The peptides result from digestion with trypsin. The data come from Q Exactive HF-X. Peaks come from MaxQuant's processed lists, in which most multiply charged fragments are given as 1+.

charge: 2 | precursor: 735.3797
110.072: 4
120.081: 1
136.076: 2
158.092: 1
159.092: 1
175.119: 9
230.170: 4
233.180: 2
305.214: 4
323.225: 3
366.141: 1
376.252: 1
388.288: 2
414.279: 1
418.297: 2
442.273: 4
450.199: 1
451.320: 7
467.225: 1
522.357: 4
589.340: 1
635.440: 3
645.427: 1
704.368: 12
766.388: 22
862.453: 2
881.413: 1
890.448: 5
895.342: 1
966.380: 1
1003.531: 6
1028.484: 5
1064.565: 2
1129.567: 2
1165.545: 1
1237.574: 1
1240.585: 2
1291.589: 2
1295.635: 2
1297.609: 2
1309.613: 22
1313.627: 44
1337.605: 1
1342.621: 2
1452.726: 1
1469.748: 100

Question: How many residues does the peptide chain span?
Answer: 8 residues long.

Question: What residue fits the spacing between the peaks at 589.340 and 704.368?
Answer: The residue matching the gap of 115.028 is aspartate (D), residue mass 115.027.

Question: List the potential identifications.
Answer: (tmtpro)-HFDWLYER [0.99]

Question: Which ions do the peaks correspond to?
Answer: 110.072: H immonium | 120.081: F immonium | 136.076: Y immonium | 158.092: y1-NH3 | 159.092: W immonium | 175.119: y1 | 305.214: tag ion | 414.279: a1 | 442.273: b1 | 450.199: y3-NH3 | 467.225: y3 | 589.340: b2 | 704.368: b3 | 766.388: y5 | 862.453: a4 | 881.413: y6 | 890.448: b4 | 1003.531: b5 | 1028.484: y7 | 1295.635: b7 | 1469.748: p

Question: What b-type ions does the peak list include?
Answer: b1, b2, b3, b4, b5 and b7.

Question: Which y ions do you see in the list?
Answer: y1, y3, y5, y6 and y7.

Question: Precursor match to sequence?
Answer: m/z calculated: 735.3785. Resulting error: +1.7 ppm.

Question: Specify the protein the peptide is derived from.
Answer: Sorting nexin (SNX9, A0A9F3W0I2), residues 273 to 280.